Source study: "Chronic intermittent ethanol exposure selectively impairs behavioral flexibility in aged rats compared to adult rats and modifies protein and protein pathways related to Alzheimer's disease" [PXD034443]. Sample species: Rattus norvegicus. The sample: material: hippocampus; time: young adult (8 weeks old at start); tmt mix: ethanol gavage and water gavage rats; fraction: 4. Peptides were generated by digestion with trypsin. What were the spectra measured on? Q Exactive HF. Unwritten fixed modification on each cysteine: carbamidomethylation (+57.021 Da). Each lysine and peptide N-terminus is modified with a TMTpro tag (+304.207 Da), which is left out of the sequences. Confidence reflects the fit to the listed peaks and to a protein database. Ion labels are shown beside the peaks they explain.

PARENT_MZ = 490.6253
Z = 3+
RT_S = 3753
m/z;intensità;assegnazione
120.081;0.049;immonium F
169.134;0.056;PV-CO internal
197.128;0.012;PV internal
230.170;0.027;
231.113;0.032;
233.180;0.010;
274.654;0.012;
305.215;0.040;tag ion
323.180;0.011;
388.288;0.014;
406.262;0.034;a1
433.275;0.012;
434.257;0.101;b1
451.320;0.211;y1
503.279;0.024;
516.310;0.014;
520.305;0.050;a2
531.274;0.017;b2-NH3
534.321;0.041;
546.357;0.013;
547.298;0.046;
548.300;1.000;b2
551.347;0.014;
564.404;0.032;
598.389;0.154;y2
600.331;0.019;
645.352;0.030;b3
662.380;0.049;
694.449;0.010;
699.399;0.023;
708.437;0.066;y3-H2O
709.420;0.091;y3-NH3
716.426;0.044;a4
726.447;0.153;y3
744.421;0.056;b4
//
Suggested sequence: ENPVQFK
Match confidence: secure, 99%
Alternative assignments: none in contention
Molecular formula: C55[13C]14H110N12[15N]4O18; Theoretical neutral mass: 1468.8535 Da; Mass error: +0.4 ppm; Explained intensity: 84%; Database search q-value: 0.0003; Protein match: Ezrin (Ezr, P31977); Neutral mass: 1468.854 Da